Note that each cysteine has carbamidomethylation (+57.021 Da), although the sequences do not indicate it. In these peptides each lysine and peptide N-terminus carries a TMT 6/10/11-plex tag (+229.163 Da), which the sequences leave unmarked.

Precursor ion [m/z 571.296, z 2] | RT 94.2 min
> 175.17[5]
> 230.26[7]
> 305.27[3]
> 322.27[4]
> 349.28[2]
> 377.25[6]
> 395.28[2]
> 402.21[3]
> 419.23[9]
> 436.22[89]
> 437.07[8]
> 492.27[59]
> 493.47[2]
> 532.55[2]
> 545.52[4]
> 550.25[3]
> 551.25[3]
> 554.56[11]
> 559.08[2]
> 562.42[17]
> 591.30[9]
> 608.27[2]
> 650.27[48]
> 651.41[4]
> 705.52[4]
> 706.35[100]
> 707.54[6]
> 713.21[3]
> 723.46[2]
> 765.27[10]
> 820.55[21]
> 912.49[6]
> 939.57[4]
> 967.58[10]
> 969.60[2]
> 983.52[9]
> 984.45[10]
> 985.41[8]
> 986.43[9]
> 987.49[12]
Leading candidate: FDVDNFR (99%)
Modifications: only the fixed ones
Protein match: V-type proton ATPase subunit H (PAPYR_4911, A0ABQ8UIR4)
Residues: 356-362
Organism: Paratrimastix pyriformis
Observed mass: 1140.577 Da
Residues whose order the peaks leave open: none
Assignments:
> 175.17[5] y1
> 230.26[7] n/a
> 305.27[3] y2-NH3
> 322.27[4] y2
> 349.28[2] a1
> 377.25[6] b1
> 395.28[2] n/a
> 402.21[3] n/a
> 419.23[9] y3-NH3
> 436.22[89] y3
> 437.07[8] y3 isotope
> 492.27[59] b2
> 493.47[2] n/a
> 532.55[2] n/a
> 545.52[4] n/a
> 550.25[3] n/a
> 551.25[3] y4
> 554.56[11] n/a
> 559.08[2] n/a
> 562.42[17] prec-H2O++
> 591.30[9] b3
> 608.27[2] n/a
> 650.27[48] y5
> 651.41[4] y5 isotope
> 705.52[4] n/a
> 706.35[100] b4
> 707.54[6] b4 isotope
> 713.21[3] n/a
> 723.46[2] n/a
> 765.27[10] y6
> 820.55[21] b5
> 912.49[6] n/a
> 939.57[4] a6
> 967.58[10] b6
> 969.60[2] n/a
> 983.52[9] n/a
> 984.45[10] n/a
> 985.41[8] n/a
> 986.43[9] n/a
> 987.49[12] n/a

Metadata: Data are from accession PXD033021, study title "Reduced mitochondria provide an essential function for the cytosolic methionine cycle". The specimen is from Paratrimastix pyriformis. Conditions of this sample: material: cells; tmt channels: differential centrifugation subcellular fractions (LOPIT). Digestion of the proteins employed trypsin. The spectra come from Orbitrap Fusion, and fragmentation was by CID. MS2 resolution: low (0.5 m/z tolerance).